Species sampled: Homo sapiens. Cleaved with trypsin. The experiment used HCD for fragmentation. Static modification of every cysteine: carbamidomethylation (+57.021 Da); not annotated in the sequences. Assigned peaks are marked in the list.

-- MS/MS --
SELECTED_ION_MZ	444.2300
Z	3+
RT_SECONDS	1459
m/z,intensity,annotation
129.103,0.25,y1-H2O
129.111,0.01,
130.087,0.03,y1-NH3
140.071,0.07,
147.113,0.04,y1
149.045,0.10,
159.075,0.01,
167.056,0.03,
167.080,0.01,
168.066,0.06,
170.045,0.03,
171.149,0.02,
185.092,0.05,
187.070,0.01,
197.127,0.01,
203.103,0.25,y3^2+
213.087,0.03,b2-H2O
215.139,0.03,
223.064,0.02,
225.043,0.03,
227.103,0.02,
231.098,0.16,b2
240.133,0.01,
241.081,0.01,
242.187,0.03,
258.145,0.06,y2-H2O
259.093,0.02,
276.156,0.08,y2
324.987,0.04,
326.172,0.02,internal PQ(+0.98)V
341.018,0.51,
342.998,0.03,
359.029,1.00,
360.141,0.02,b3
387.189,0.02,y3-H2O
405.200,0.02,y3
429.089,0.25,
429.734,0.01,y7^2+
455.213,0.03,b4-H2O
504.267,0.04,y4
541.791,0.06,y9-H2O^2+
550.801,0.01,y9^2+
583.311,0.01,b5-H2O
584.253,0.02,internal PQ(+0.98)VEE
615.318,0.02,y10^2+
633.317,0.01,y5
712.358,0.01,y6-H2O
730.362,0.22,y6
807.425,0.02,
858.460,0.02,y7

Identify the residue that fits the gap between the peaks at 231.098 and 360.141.
The match is glutamate (E): gap 129.043, residue mass 129.043.

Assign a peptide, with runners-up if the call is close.
TEELKPQ(+0.98)VEEK [very strong, 99%]

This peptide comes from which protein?
Ras GTPase-activating protein-binding protein 2 (G3BP2, Q9UN86), residues 206 to 216.

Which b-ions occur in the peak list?
b2 and b3.

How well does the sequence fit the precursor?
Referenced to the computed m/z of 444.2294, the error is +1.3 ppm.